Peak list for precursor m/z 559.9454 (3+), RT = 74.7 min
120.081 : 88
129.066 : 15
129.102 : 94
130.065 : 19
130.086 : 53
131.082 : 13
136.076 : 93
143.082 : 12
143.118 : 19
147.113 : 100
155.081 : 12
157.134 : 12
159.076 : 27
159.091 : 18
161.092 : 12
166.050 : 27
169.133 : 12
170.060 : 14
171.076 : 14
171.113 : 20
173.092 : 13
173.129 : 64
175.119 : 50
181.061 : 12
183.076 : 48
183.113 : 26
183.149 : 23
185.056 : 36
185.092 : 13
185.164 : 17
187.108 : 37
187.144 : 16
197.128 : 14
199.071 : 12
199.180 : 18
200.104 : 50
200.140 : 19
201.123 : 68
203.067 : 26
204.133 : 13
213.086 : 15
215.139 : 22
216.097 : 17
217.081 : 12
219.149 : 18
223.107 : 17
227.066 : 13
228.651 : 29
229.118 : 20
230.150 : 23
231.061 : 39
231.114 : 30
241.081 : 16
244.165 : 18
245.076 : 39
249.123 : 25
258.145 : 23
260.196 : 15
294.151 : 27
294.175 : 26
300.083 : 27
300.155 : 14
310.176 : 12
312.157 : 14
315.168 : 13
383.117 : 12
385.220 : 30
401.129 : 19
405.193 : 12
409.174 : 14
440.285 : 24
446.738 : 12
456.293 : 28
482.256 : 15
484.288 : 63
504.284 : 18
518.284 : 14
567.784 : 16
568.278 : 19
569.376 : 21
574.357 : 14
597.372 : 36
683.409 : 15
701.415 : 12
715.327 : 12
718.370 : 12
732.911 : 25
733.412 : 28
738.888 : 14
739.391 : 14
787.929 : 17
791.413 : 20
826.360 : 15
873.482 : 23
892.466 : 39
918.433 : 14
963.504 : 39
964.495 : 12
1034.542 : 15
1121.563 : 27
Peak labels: y1 147.113, y3 405.193, y4 518.284, y6 791.413, y7 892.466, y7^2 446.738, y8 963.504, y8^2 482.256, y9 1034.542, y10 1121.563, b2 200.104, b7 715.327, y1-18 129.102, y1-17 130.086, y2-18 258.145, b2-17 183.076
Matches: {"AQEDLSAATSK(+58.01)LEEK": "70%"}
Neutral mass: 1676.814 Da

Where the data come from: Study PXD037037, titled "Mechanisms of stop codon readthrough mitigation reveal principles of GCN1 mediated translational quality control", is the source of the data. The study covers Caenorhabditis elegans and Homo sapiens. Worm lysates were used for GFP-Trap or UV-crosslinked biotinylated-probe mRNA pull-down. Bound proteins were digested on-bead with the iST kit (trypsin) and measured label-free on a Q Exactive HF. For digestion, trypsin was used. Data were collected with HCD fragmentation on Q Exactive HF.